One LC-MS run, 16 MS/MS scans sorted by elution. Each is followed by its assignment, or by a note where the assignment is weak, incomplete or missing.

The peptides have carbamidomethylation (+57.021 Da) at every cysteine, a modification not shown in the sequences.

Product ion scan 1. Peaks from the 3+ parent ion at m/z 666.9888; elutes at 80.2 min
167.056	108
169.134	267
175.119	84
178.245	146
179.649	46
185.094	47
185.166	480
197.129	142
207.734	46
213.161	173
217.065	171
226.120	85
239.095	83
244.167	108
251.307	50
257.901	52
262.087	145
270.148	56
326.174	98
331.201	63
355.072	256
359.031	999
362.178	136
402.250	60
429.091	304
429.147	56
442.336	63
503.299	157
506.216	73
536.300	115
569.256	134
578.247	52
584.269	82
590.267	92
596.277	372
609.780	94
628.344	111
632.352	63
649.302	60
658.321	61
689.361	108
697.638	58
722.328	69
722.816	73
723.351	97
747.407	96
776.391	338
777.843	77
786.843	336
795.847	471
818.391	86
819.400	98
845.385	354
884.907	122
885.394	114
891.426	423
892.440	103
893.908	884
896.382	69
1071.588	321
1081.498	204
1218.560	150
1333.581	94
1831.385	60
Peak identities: 169.134: int. VP-CO; 175.119: y1; 185.166: a2; 197.129: int. VP; 213.161: b2; 326.174: int. PVE; 503.299: y4; 569.256: int. PVEQD; 596.277: y15+++; 609.780: y10++; 632.352: y5; 689.361: y6; 722.328: y12-H2O++; 722.816: y12-NH3++; 776.391: y7; 786.843: y13-H2O++; 795.847: y13++; 845.385: y14++; 884.907: y15-H2O++; 885.394: y15-NH3++; 891.426: y8; 893.908: y15++; 1081.498: y9; 1218.560: y10; 1333.581: y11
Candidate: LVPVEQDHW[+3.9949]DSGEVQTR 0.90
Modifications: oxidation to kynurenine on W9; Precursor error: +0.1 ppm

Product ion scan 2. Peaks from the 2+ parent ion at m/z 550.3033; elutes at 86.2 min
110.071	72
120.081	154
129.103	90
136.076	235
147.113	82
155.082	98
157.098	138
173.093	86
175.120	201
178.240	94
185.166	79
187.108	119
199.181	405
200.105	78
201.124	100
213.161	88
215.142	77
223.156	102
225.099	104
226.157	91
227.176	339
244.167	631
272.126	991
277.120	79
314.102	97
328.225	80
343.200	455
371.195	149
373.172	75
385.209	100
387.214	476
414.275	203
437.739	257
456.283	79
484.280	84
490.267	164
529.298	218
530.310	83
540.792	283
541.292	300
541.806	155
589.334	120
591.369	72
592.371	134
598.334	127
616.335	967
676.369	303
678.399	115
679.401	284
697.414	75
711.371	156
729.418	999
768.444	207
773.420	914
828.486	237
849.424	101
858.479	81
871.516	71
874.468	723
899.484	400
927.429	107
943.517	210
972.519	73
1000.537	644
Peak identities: 129.103: a2; 147.113: y1; 157.098: b2; 226.157: y2-H2O; 244.167: y2; 272.126: b3; 343.200: a4; 371.195: b4; 373.172: int. ISN[+0.9840]G; 385.209: int. GDVI; 414.275: y4; 456.283: a5; 484.280: b5; 529.298: y5; 616.335: y6; 729.418: y7; 828.486: y8; 943.517: y9; 1000.537: y10
Candidate: VGDVISN[+0.9840]GLPK 0.99
Modifications: deamidation on N7; Precursor error: -0.0 ppm

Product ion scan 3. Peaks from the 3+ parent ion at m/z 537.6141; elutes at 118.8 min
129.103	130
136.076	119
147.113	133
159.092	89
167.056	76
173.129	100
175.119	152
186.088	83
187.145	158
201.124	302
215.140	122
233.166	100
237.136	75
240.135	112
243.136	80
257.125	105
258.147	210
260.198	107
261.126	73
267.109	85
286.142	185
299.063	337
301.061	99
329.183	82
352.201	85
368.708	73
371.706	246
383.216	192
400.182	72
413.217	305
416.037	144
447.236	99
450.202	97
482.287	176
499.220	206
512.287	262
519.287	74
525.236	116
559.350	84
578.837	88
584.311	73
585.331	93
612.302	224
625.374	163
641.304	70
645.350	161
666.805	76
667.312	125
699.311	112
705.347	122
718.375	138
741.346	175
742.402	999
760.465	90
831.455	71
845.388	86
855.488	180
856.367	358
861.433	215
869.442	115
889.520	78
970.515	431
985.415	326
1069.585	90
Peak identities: 136.076: Imm-Y; 175.119: y1; 257.125: int. ANA; 258.147: a3; 286.142: b3; 371.706: y6++; 383.216: y3; 400.182: int. NAVD; 482.287: y4; 525.236: b6-NH3; 645.350: y5; 742.402: y6; 855.488: y7; 869.442: b9; 970.515: y8; 1069.585: y9
Candidate: N[+0.9840]GLANAVDLPYVAHR 0.95
Modifications: deamidation on N1; Precursor error: -0.5 ppm

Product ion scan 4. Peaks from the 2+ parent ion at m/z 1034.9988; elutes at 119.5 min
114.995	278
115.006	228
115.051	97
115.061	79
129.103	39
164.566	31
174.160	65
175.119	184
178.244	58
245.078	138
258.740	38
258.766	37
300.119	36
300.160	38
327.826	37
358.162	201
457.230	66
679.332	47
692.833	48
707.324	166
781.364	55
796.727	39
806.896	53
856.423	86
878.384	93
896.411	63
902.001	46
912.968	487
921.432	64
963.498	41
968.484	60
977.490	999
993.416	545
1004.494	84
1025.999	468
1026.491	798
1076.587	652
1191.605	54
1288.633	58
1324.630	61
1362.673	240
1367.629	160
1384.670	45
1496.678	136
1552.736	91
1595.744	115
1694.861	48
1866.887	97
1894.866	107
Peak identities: 175.119: y1; 245.078: b2; 358.162: b3; 457.230: b4; 679.332: a6; 707.324: b6; 806.896: y15++; 856.423: y16++; 878.384: b8; 912.968: y17++; 968.484: y18-H2O++; 977.490: y18++; 993.416: b9; 1025.999: precursor-H2O++; 1026.491: precursor-NH3++; 1076.587: y10; 1191.605: y11; 1288.633: y12-NH3; 1362.673: y13; 1367.629: b12; 1496.678: y14-NH3; 1595.744: y15-NH3; 1866.887: a18; 1894.866: b18
Candidate: DEIVVEGNDVQFVSQAAAR plus a sodium ion in place of a proton (+21.982 Da), site not determined 0.90

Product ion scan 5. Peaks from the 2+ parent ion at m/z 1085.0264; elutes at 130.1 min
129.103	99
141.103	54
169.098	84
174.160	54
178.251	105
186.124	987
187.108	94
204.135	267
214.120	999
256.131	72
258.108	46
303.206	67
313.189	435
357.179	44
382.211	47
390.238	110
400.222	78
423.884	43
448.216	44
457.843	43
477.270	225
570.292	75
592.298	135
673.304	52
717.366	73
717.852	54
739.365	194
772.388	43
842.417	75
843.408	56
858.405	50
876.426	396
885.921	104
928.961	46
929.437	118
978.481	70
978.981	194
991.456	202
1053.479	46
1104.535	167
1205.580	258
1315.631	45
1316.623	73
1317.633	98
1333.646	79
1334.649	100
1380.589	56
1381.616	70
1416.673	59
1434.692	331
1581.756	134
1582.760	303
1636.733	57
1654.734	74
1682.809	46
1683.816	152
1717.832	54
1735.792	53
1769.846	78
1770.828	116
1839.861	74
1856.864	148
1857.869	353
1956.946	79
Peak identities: 129.103: y1-H2O; 186.124: a2; 187.108: y2-NH3; 204.135: y2; 214.120: b2; 303.206: y3; 313.189: b3; 382.211: b4-H2O; 390.238: y4; 400.222: b4; 477.270: y5; 570.292: b6-H2O; 592.298: y6; 717.366: b7-H2O; 717.852: y13++; 739.365: y7; 876.426: y8; 978.481: y18++; 991.456: y9; 1104.535: y10; 1205.580: y11; 1315.631: y12-H2O; 1316.623: y12-NH3; 1317.633: y12-NH3 M+1; 1333.646: y12; 1334.649: y12 M+1; 1416.673: y13-H2O; 1434.692: y13; 1581.756: y14; 1682.809: y15; 1769.846: y16; 1839.861: y17-NH3; 1856.864: y17
Candidate: NVVSSTFTQTLDHFDSSVGK 0.99
Modifications: none; Precursor error: -0.2 ppm

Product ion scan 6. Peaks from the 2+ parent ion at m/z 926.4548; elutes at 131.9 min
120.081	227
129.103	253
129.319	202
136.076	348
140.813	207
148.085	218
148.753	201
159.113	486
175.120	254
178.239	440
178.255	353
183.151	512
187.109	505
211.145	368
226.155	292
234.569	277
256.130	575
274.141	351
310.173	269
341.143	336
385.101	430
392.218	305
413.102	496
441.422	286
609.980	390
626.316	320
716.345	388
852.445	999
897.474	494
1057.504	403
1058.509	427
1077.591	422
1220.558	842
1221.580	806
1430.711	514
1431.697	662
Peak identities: 120.081: Imm-F; 129.103: y1-H2O; 136.076: Imm-Y; 159.113: a2; 187.109: b2; 256.130: b3-H2O; 274.141: b3; 392.218: y4; 626.316: y6; 897.474: y9; 1057.504: y10; 1058.509: y10 M+1; 1220.558: y11; 1430.711: y13
Candidate: SVSFPIYCASLAYASSK with an M+1 precursor 0.99
Modifications: only the fixed ones

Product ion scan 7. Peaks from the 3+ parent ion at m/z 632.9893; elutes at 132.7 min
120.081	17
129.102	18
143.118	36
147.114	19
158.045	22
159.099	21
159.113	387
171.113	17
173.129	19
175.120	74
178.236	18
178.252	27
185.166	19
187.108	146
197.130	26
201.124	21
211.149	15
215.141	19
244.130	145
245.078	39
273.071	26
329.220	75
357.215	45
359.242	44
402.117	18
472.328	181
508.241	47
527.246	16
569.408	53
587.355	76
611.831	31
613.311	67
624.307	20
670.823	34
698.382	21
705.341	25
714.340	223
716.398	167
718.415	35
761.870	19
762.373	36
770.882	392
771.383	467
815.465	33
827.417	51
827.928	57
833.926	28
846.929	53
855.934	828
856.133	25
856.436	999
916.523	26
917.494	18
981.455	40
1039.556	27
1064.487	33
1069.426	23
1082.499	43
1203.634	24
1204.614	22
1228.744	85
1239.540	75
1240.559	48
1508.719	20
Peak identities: 143.118: int. GI-CO; 159.113: a2; 171.113: int. GI; 173.129: int. IS-CO; 175.120: y1; 187.108: b2; 201.124: int. IS; 244.130: b3; 245.078: int. ED; 329.220: a4; 357.215: b4; 359.242: y3; 472.328: y4; 587.355: y5; 613.311: y11++; 670.823: y12++; 698.382: y6-H2O; 714.340: y13++; 716.398: y6; 761.870: y14-H2O++; 762.373: y14-NH3++; 770.882: y14++; 771.383: y14++ M+1; 815.465: y7; 827.417: y15++; 846.929: y16-H2O++; 855.934: y16++; 856.436: y16++ M+1; 916.523: y8; 981.455: b10; 1064.487: b11-H2O; 1082.499: b11
Candidate: SVGIISDGTETVEDIAIR with a sodium ion in place of a proton (+21.982 Da) (unlocalised) 0.90

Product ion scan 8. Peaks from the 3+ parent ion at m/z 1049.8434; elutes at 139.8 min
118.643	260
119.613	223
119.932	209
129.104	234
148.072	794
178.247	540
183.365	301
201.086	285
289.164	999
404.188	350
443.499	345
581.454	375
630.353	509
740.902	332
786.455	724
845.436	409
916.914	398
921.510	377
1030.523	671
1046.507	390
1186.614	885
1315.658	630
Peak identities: 289.164: y2; 404.188: y3; 786.455: y7; 1030.523: y9; 1186.614: y11; 1315.658: y12
Candidate: GTAFVHFSTPIEASNCIEGVEDGVIIDNR 0.90
Modifications: only the fixed ones; Precursor error: +3.3 ppm

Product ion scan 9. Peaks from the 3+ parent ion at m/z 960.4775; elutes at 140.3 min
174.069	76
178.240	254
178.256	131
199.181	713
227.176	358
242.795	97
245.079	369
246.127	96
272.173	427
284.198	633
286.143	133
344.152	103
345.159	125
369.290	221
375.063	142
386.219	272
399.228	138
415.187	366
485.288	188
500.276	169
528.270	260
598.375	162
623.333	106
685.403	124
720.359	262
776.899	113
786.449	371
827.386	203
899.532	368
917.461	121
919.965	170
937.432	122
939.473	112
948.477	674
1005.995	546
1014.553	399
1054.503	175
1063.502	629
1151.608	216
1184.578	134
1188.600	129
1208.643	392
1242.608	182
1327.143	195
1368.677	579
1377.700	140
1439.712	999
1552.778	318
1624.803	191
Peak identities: 199.181: a2; 227.176: b2; 245.079: int. DE; 272.173: y2; 284.198: b3; 286.143: int. GID; 345.159: int. IAC; 386.219: y3; 399.228: int. IGID; 415.187: int. GIDE; 485.288: y4; 598.375: y5; 623.333: b6-H2O; 685.403: y6; 720.359: y13++; 776.899: y14++; 786.449: y7; 899.532: y8; 919.965: y18++; 939.473: y19-H2O++; 948.477: y19++; 1005.995: y20++; 1014.553: y9; 1054.503: y21-H2O++; 1063.502: y21++; 1151.608: y10; 1184.578: y23++; 1208.643: y11; 1327.143: y26++; 1368.677: y12; 1439.712: y13; 1552.778: y14
Candidate: IIGIDEIDN[+0.9840]GGGTAIACGHDLTSIVNPR 0.99
Modifications: deamidation on N9; Precursor error: -0.8 ppm

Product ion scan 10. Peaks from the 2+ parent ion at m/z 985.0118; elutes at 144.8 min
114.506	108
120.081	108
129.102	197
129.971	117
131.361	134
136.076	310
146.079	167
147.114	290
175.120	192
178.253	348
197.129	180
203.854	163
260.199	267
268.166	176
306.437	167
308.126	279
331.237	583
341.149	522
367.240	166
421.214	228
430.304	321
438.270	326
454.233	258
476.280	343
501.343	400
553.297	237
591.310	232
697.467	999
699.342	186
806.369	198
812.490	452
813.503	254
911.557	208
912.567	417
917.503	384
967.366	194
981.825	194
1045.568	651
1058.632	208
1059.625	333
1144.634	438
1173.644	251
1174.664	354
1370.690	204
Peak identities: 120.081: Imm-F; 129.102: y1-H2O; 136.076: Imm-Y; 147.114: y1; 260.199: y2; 268.166: int. PVA; 308.126: int. SYG; 331.237: y3; 421.214: b4; 430.304: y4; 501.343: y5; 697.467: y7; 812.490: y8; 911.557: y9; 912.567: y9 M+1; 1058.632: y10; 1173.644: y11
Candidate: LSYGLNM[+15.9949]DFVDPVAVAIK with an M+1 precursor 0.99
Modifications: oxidation on M7

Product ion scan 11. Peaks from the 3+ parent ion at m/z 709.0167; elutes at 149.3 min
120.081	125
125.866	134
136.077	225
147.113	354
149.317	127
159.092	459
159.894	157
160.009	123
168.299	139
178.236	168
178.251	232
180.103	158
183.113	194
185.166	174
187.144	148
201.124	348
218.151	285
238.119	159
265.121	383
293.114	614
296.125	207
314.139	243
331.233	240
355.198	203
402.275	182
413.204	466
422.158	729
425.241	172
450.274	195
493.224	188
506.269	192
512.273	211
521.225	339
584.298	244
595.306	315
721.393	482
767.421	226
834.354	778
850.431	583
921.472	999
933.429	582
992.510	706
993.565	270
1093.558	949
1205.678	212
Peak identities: 136.077: Imm-Y; 147.113: y1; 159.092: Imm-W; 201.124: y2-NH3; 218.151: y2; 265.121: a2; 293.114: b2; 331.233: y3; 402.275: y4; 413.204: int. EVPS; 422.158: b3; 512.273: int. PSEVV; 521.225: b4; 721.393: y6; 834.354: b7; 850.431: y7; 921.472: y8; 933.429: b8; 992.510: y9; 1093.558: y10
Candidate: YEEVPSEVVTAAEEW[+3.9949]AIAK 0.90
Modifications: oxidation to kynurenine on W15; Precursor error: +0.9 ppm

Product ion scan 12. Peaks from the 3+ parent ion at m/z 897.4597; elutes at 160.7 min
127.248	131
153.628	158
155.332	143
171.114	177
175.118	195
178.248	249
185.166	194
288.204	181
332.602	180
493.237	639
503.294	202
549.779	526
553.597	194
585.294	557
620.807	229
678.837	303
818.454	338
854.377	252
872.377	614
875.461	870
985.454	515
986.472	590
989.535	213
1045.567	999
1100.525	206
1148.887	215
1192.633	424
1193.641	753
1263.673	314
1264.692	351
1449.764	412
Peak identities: 171.114: a2; 175.118: y1; 288.204: y2; 503.294: y5; 872.377: b11; 875.461: y9; 985.454: b12; 1045.567: y11; 1192.633: y12; 1193.641: y12 M+1; 1263.673: y13
Candidate: TPGGSSGGEAALLAAGGAAFGIGSDLAGSLR with an M+2 precursor 0.90
Modifications: none

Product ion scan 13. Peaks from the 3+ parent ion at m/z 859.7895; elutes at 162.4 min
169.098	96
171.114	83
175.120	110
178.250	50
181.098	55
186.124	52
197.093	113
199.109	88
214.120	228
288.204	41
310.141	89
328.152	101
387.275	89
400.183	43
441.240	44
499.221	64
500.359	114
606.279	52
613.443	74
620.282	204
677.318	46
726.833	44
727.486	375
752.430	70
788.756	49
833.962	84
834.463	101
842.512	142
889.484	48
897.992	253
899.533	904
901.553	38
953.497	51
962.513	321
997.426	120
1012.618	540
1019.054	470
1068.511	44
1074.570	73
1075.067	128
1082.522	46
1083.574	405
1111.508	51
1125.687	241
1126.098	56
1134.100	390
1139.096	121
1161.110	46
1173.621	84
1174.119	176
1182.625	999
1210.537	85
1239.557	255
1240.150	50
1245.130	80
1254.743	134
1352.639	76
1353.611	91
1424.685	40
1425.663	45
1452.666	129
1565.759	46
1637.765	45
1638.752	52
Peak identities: no ion series assigned
Candidate: none found

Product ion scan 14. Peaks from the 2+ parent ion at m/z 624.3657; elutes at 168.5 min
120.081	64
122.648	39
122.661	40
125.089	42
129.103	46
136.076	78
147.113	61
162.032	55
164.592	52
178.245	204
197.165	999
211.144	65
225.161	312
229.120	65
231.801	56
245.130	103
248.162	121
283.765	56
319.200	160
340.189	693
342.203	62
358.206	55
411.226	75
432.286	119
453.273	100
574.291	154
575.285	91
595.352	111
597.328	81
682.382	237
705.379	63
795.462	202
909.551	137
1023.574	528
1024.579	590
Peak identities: 129.103: y1-H2O; 136.076: Imm-Y; 147.113: y1; 197.165: a2; 225.161: b2; 229.120: int. DL; 248.162: y2; 319.200: y3; 340.189: b3; 342.203: int. DLI; 432.286: y4; 453.273: b4; 595.352: y5; 682.382: y6; 795.462: y7; 1023.574: y9; 1024.579: y9 M+1
Candidate: [+26.0157]-VVDLISYIATK 0.85
Modifications: an acetaldehyde adduct on the N-terminus; Precursor error: -0.4 ppm

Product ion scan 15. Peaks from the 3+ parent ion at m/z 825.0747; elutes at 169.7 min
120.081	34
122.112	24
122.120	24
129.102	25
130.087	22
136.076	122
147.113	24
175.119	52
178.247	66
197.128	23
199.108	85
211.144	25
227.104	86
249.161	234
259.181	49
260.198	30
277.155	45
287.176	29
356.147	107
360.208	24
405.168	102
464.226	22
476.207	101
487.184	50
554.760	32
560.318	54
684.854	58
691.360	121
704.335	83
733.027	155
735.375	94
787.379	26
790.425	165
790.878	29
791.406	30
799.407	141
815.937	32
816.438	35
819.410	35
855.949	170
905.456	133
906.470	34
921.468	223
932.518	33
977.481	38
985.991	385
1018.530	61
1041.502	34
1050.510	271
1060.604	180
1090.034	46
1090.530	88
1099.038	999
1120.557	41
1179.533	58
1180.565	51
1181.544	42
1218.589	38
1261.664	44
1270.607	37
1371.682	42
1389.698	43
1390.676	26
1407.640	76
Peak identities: 136.076: Imm-Y; 175.119: y1; 199.108: int. PE-CO; 227.104: int. PE; 249.161: a2; 277.155: b2; 356.147: int. PEE; 464.226: y8++; 487.184: int. PEEM; 560.318: y5; 684.854: y13++; 691.360: y6; 733.027: y20+++; 735.375: y14++; 787.379: y21+++; 790.425: y7; 799.407: y15++; 819.410: precursor-NH3+++; 855.949: y16++; 921.468: y17++; 977.481: y18-NH3++; 985.991: y18++; 1041.502: y19-H2O++; 1050.510: y19++; 1090.034: y20-H2O++; 1090.530: y20-NH3++; 1099.038: y20++; 1180.565: y21++
Candidate: IYPEEMIQTGISAIDVMNSIAR and a sodium ion in place of a proton (+21.982 Da), position not fixed by the fragments 0.90

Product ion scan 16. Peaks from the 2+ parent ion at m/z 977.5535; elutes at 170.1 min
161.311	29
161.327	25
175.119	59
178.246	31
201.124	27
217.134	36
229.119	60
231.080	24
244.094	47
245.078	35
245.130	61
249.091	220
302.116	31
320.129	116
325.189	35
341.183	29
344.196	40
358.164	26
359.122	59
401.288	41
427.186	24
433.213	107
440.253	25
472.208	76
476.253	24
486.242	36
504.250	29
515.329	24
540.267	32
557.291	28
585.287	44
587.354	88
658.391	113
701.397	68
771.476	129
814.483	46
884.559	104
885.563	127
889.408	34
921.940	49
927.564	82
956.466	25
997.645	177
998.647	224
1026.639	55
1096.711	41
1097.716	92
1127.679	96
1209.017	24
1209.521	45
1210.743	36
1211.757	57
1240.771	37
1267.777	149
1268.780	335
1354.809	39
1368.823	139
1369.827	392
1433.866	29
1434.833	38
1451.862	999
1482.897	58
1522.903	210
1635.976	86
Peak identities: 175.119: y1; 201.124: a2; 229.119: b2; 358.164: b3; 359.122: int. DEN; 401.288: y3; 472.208: b4; 557.291: a5; 585.287: b5; 587.354: y5; 658.391: y6; 771.476: y7; 884.559: y8; 885.563: y8 M+1; 956.466: b9; 997.645: y9; 998.647: y9 M+1; 1096.711: y10; 1097.716: y10 M+1; 1210.743: y11; 1267.777: y12; 1268.780: y12 M+1; 1368.823: y13; 1369.827: y13 M+1
Candidate: LDENLTGNVLLLAGELIR with an M+1 precursor 0.99
Modifications: none

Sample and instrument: The specimen is from Caenorhabditis elegans. The study asks how two protective Pseudomonas isolates from the natural C. elegans microbiota change the host proteome. Wild-type worms were raised on peptone-free medium plates with lawns of P. lurida MYb11, P. fluorescens MYb115 or the control E. coli OP50, and were harvested as young adults, with four biological replicates per diet. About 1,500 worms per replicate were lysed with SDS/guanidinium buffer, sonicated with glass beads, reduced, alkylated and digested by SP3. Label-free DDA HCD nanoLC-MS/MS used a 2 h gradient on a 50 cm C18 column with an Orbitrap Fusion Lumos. enzyme=trypsin. Setup: Orbitrap Fusion Lumos, HCD.